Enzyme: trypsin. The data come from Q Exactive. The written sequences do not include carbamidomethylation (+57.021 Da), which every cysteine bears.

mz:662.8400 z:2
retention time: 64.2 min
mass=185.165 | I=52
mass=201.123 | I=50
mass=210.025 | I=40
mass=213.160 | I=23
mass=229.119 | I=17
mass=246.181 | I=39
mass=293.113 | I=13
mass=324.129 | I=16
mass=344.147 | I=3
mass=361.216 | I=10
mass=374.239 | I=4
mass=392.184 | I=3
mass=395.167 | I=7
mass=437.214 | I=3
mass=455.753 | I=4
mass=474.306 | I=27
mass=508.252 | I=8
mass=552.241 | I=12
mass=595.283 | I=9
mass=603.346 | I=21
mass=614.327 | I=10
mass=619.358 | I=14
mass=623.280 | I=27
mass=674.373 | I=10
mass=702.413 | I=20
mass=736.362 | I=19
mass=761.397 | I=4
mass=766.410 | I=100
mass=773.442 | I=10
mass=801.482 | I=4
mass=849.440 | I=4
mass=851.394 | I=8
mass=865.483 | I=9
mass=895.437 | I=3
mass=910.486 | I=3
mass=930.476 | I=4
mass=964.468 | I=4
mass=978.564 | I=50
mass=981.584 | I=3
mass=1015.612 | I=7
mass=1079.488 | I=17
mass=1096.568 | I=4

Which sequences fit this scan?
1) DIADHAILN(deam)DVK	0.98

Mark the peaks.
- 201.123: a2
- 229.119: b2
- 246.181: y2
- 324.129: int. ADH
- 344.147: int. LN(deam)D
- 395.167: int. ADHA
- 437.214: int. IADH
- 455.753: y8^2+
- 552.241: b5
- 595.283: a6
- 623.280: b6
- 702.413: y6
- 736.362: b7
- 773.442: y7
- 849.440: b8
- 910.486: y8
- 964.468: b9
- 1079.488: b10
- 1096.568: y10

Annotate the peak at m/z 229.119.
The annotation at m/z 229.119 is b2, which stands for the first 2 residues (DI), charge 1+.

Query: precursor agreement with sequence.
Calc. m/z 662.8408, error -1.2 ppm.

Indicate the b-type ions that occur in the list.
b2, b5, b6, b7, b8, b9 and b10.